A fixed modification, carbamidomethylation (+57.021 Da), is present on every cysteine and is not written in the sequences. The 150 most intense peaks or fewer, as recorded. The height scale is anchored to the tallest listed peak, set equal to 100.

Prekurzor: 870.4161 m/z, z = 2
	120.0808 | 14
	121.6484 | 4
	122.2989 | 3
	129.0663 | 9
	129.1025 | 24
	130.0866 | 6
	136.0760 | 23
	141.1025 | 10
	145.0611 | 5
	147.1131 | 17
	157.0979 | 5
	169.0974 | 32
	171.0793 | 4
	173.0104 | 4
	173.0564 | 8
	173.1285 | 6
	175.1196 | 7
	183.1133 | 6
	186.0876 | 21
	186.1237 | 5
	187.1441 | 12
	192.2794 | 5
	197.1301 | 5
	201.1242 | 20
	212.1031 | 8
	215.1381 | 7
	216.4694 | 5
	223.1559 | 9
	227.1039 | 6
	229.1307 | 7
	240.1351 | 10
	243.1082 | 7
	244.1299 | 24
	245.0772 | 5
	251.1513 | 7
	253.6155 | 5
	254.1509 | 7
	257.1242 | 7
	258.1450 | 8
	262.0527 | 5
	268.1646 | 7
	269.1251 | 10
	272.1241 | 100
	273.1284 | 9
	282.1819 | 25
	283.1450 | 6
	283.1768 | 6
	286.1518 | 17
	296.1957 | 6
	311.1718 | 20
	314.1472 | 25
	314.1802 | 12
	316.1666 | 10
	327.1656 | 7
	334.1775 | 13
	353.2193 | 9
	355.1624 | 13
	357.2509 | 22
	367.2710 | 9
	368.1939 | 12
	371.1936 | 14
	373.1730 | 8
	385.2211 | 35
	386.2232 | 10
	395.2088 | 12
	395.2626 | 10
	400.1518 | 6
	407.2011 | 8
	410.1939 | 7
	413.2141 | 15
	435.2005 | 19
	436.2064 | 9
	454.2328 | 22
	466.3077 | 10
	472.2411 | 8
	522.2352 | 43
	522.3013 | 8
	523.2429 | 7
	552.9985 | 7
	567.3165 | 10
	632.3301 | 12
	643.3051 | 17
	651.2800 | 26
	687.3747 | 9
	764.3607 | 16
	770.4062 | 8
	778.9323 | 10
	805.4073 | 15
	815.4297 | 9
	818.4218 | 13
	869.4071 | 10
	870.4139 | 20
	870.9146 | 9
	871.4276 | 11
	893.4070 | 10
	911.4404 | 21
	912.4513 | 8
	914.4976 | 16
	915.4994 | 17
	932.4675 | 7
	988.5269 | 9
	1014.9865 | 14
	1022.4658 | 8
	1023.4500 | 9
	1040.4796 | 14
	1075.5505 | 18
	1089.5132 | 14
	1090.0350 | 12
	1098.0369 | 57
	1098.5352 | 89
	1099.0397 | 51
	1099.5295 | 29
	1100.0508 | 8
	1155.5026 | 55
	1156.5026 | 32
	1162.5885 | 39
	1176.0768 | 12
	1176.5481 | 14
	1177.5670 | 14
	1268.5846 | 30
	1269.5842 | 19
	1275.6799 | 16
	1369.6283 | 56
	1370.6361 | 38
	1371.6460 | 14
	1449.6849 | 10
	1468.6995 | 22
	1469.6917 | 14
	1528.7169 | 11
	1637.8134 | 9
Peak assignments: b3 (272.1241), y11 (1369.6283), y9 (1155.5026), y4 (522.2352), y11 13C (1370.6361), y9 13C (1156.5026), y10 (1268.5846), y5 (651.2800), y1-H2O (129.1025), a3 (244.1299), y12 (1468.6995), b5-H2O (454.2328), y7 (911.4404), parent++ (870.4139), y10 13C (1269.5842), y3 (435.2005), y1 (147.1131), y6 (764.3607), y8 (1040.4796), b4 (371.1936), imm(F) (120.0808), y12 13C (1469.6917), y11 13C2 (1371.6460), b6-H2O (567.3165), y8-NH3 (1023.4500), parent++ 13C (870.9146), y3 13C (436.2064), b3 13C (273.1284), b5 (472.2411), y8-H2O (1022.4658), y7 13C (912.4513), y2-NH3 (258.1450), b2 (173.0564), y4 13C (523.2429), y1-NH3 (130.0866), a2 (145.0611)
Call: DGVVTIDEFIESCQK
Assignment confidence: 0.99
Mods: only the fixed ones
Calculated monoisotopic mass: 1738.8084 Da
Precursor error: +5.3 ppm
Explained intensity: 38%
Backbone bonds with an ion: 12 of 14
Protein's organism: Mus musculus

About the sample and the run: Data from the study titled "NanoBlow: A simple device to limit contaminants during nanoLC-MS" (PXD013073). Taxonomy: Mus musculus. Sample conditions: material: brain tryptic digest; dose: 100 ng peptide injected. Cleavage enzyme: trypsin. Tandem mass spectra were obtained on Q Exactive by means of HCD fragmentation.